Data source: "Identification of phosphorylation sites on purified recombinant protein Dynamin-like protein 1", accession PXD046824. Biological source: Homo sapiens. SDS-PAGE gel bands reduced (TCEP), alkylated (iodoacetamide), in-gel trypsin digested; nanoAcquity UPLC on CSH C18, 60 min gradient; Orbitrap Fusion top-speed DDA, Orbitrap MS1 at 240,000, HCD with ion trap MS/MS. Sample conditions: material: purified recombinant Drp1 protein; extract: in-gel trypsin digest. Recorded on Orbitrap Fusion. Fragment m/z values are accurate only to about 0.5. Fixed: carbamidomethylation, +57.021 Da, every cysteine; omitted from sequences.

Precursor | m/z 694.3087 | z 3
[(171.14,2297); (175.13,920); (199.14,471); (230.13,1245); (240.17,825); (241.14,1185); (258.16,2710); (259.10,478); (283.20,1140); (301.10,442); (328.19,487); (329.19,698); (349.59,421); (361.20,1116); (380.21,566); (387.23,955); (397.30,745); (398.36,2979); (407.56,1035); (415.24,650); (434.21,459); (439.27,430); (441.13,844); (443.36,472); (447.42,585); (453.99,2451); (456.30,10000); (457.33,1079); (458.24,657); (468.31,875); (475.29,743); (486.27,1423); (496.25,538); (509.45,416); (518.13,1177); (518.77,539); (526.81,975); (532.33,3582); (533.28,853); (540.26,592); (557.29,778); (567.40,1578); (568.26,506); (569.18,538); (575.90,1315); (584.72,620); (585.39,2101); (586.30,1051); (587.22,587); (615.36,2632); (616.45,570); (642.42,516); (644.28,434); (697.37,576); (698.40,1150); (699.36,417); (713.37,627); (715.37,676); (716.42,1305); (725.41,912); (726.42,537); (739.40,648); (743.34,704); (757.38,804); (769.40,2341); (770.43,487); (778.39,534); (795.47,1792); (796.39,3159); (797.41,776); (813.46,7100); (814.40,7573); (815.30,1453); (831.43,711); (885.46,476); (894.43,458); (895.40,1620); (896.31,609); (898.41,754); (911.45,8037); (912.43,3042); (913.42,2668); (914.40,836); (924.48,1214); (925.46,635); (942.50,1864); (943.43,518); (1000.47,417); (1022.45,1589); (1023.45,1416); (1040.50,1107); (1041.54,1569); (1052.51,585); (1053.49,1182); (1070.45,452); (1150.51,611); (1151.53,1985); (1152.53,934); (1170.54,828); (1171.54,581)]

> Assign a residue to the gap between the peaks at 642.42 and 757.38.
For a gap of 114.96, the match is aspartate (D), with residue mass 115.03.

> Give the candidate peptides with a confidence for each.
1. VASGGGGVGDGVQEPTT[+79.9663]GNWR - fairly high
2. VASGGGGVGDGVQEPT[+79.9663]TGNWR - very low

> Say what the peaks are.
171.14,b2
175.13,y1
230.13,a3
240.17,b3-H2O
258.16,b3
361.20,y2
456.30,y7++
468.31,b7-H2O
475.29,y3
486.27,b7
532.33,y4
533.28,y4 M+1
567.40,b8-H2O
568.26,b8-H2O M+1
585.39,b8 or y10-H3PO4++
615.36,y5-H3PO4
616.45,y5-H3PO4 M+1
642.42,b9
713.37,y5
716.42,y6-H3PO4
739.40,b10-H2O
757.38,b10
796.39,y6-H2O or b11-H2O
813.46,y7-H3PO4
814.40,y6
815.30,y6 M+1
894.43,y7-NH3
911.45,y7
942.50,y8-H3PO4 or y20-H3PO4++
1022.45,y8-H2O
1040.50,y8
1041.54,b13
1070.45,y9-H3PO4
1150.51,y9-H2O
1151.53,y9-NH3
1152.53,y9-NH3 M+1
1170.54,b14
1171.54,b14 M+1

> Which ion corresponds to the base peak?
m/z 456.30 = y7++; the last 7 residues (PTTGNWR), charge 2+.